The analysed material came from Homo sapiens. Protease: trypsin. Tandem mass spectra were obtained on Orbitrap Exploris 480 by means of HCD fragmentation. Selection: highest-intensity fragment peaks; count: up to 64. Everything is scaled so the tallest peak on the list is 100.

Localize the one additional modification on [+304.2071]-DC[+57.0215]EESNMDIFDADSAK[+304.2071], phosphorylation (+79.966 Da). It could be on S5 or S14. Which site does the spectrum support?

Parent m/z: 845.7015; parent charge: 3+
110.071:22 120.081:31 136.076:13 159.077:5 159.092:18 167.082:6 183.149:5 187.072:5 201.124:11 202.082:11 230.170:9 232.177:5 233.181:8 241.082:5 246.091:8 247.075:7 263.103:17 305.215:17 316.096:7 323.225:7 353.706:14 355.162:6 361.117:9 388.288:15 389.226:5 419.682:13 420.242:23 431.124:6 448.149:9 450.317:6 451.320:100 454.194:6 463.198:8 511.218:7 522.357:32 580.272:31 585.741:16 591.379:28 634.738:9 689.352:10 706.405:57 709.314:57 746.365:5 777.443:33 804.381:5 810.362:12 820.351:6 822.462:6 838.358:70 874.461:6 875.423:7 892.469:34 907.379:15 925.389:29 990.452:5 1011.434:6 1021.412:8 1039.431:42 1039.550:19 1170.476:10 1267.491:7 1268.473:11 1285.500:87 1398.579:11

The modified residue is S14: [+304.2071]-DC[+57.0215]EESNMDIFDADS[+79.9663]AK[+304.2071]. A modification at S14 accounts for b5 at 925.389, b6 at 1039.431 and b8 at 1285.500, whereas one at S5 does not.

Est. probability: 0.99
Identified fragments:
ion	m/z
y1	451.320
y2	522.357
y3	689.352
y4	804.381
y5	875.423
y6	990.452
b1	420.242
b2	580.272
b3	709.314
b4	838.358
b5	925.389
b6	1039.431
b7	1170.476
b8	1285.500
b9	1398.579
y3-H3PO4	591.379
y4-H3PO4	706.405
y4-H3PO4++	353.706
y5-H3PO4	777.443
y5-H3PO4++	389.226
y6-H3PO4	892.469
b4-H2O	820.351
b5-H2O	907.379
b6-H2O	1021.412
b8-H2O	1267.491
b8-NH3	1268.473
a4	810.362
a6	1011.434
DA-CO internal	159.077
DA internal	187.072
SN internal	202.082
NM internal	246.091
MD internal	247.075
FD internal	263.103
NMD internal	361.117
SNMD internal	448.149
imm F	120.081
tag ion	305.215